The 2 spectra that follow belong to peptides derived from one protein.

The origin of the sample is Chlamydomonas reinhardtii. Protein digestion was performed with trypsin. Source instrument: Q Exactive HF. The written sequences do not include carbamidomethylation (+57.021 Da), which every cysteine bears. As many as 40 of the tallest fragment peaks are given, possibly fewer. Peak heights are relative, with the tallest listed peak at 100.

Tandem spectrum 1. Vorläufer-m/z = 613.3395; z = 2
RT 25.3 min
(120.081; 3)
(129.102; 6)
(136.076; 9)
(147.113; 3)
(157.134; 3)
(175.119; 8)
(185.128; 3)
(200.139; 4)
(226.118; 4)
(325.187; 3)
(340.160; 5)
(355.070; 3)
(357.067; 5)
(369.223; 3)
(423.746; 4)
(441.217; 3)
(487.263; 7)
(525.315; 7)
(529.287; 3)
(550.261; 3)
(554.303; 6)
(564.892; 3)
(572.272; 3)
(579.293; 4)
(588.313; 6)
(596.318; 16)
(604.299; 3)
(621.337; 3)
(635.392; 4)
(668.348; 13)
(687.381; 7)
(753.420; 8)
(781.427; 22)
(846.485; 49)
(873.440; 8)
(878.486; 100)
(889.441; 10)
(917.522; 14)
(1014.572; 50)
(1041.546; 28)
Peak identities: 175.12 -> y1, 441.22 -> y3, 554.30 -> y4, 668.35 -> y5, 781.43 -> y6, 878.49 -> y7, 1041.55 -> y8, 185.13 -> b2, 157.13 -> a2, 325.19 -> internal PLN, 136.08 -> Y immonium
Top candidate: AIYPLNLHER (99%)

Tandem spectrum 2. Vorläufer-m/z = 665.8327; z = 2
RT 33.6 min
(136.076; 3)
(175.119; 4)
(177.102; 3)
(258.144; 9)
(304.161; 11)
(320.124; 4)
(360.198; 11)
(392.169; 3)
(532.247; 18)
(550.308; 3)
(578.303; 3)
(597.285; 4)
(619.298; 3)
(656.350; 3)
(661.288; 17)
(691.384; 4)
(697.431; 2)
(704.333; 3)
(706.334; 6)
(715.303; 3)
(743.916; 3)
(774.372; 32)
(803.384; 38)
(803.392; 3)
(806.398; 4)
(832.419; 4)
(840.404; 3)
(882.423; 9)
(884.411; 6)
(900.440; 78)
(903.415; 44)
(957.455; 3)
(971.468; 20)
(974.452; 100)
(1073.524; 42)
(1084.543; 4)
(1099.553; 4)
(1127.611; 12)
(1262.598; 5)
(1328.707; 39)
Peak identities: 175.12 -> y1, 360.20 -> y4, 532.25 -> y6, 661.29 -> y7, 774.37 -> y8, 903.42 -> y9, 974.45 -> y10, 1073.52 -> y11, 258.14 -> b3, 971.47 -> b10
Top candidate: SGIVAELEGDGGAR (99%)
Apparently also in the isolation window: GFDAGANVYQAPPSSLDER (3+, m/z 665.31): 304.16 -> y2, 320.12 -> b3, 706.33 -> y6, 803.38 -> y7, 900.44 -> y8, 1262.60 -> y11

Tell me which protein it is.
Eukaryotic translation initiation factor 3 subunit L (CHLRE_17g697450v5, A0A2K3CNQ0).

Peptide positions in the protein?
SGIVAELEGDGGAR (176-189), AIYPLNLHER (231-240).

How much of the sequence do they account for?
The covered part amounts to 24 of 530 residues (5%).